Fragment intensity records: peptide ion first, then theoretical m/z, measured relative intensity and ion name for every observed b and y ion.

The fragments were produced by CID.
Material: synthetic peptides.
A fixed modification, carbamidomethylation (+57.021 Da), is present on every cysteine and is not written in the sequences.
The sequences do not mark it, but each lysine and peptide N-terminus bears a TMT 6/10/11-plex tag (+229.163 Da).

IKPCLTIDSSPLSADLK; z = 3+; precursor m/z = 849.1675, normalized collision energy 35
```
1573.902 7 b10
1486.870 3 b9
1475.815 2 y12
1399.838 2 b8
1374.768 3 y11
1284.811 3 b7
1261.684 10 y10
1171.727 3 b6
1146.657 21 y9
1102.124 4 y16++
1085.613 6 b16++
1070.680 2 b5
1059.625 10 y8
1029.071 31 b15++
972.593 69 y7
971.558 7 b14++
957.596 1 b4
936.039 13 b13++
923.495 1 y15++
892.523 17 b12++
875.540 8 y6
874.969 2 y14++
835.981 1 b11++
797.565 2 b3
794.953 2 y13++
787.455 67 b10++
762.456 27 y5
743.939 32 b9++
700.512 100 b2
675.424 15 y4
642.909 21 b7++
604.387 15 y3
586.367 16 b6++
535.843 8 b5++
530.316 2 y8++
489.360 27 y2
486.800 9 y7++
479.301 6 b4++
376.276 11 y1
350.760 4 b2++
343.254 2 b1
```

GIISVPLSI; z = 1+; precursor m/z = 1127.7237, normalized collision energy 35
```
996.629 17 b8
909.597 16 b7
796.513 3 b6
699.460 100 b5
600.392 52 b4
513.360 22 b3
400.276 12 b2
```

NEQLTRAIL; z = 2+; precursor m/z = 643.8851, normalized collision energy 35
```
1042.584 4 b7
943.557 17 y8
815.446 32 b5
814.515 38 y7
714.398 43 b4
686.456 15 y6
601.314 30 b3
578.338 83 b8++
573.372 13 y5
521.796 57 b7++
486.277 100 b6++
473.256 43 b2
472.324 19 y4
344.213 15 b1
343.732 2 y6++
316.223 4 y3
```

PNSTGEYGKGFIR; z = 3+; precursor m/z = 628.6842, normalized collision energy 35
```
1069.636 3 y7
906.572 3 y6
855.467 97 b12++
849.551 3 y5
815.410 53 b6
798.925 45 b11++
779.415 13 y12++
725.391 32 b10++
722.393 13 y11++
696.880 21 b9++
686.367 11 b5
678.877 13 y10++
599.843 3 y8++
535.321 100 y7++
528.298 13 b3
492.293 8 y4
453.790 8 y6++
441.266 5 b2
425.279 3 y5++
288.203 5 y2
```

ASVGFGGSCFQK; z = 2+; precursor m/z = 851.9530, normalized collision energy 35
```
1402.699 16 y11
1327.630 24 b11
1315.667 11 y10
1216.598 71 y9
1199.572 13 b10
1159.577 21 y8
1052.503 16 b9
1012.508 75 y7
955.487 27 y6
898.465 21 y5
892.473 14 b8
811.433 33 y4
805.441 21 b7
748.419 25 b6
701.853 3 y11++
691.398 100 b5
658.337 3 y10++
651.403 30 y3
608.803 5 y9++
580.292 2 y8++
544.329 64 b4
506.758 6 y7++
504.334 30 y2
487.308 66 b3
478.247 1 y6++
388.239 87 b2
376.276 72 y1
301.207 50 b1
```

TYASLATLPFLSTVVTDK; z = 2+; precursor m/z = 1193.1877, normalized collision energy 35
```
1895.073 1 b16
1892.094 2 y16
1821.057 4 y15
1734.025 2 y14
1694.957 1 b14
1620.941 9 y13
1595.888 1 b13
1549.904 17 y12
1448.856 12 y11
1407.808 3 b11
1335.772 100 y10
1238.719 2 y9
1147.656 4 b9
1050.603 20 b8
1028.082 2 y17++
978.567 4 y7
937.519 24 b7
911.032 1 y15++
891.535 2 y6
836.472 22 b6
790.487 2 y5
765.434 12 b5
691.419 4 y4
652.350 9 b4
592.350 4 y3
565.318 4 b3
494.281 3 b2
376.276 6 y1
```

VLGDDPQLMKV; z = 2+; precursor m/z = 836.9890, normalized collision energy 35
```
1344.740 10 y10
1231.655 8 y9
1198.634 5 b9
1174.634 2 y8
1067.593 4 b8
1059.607 23 y7
954.509 3 b7
944.580 100 y6
847.527 1 y5
778.450 40 b10++
729.398 100 b5
719.469 14 y4
672.873 2 y10++
616.331 1 y9++
614.371 32 b4
606.385 8 y3
587.821 1 y8++
499.344 4 b3
475.344 8 y2
442.323 8 b2
329.239 9 b1
```

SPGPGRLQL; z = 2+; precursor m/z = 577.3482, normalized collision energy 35
```
837.494 100 y8
781.452 1 b6
740.441 7 y7
683.420 7 y6
625.351 6 b5
586.367 1 y5
568.329 42 b4
529.346 1 y4
511.801 39 b8++
471.276 14 b3
447.772 10 b7++
419.251 4 y8++
414.255 1 b2
391.230 24 b6++
373.245 1 y3
317.202 53 b1
293.687 4 y5++
260.160 2 y2
```

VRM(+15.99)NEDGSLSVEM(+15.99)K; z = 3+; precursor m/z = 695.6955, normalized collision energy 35
```
1095.592 38 y8
838.454 25 y5
781.888 50 b12++
751.422 12 y4
717.366 25 b11++
667.832 38 b10++
652.354 38 y3
624.316 25 b9++
567.774 12 b8++
523.311 25 y2
495.747 100 b6++
376.276 25 y1
```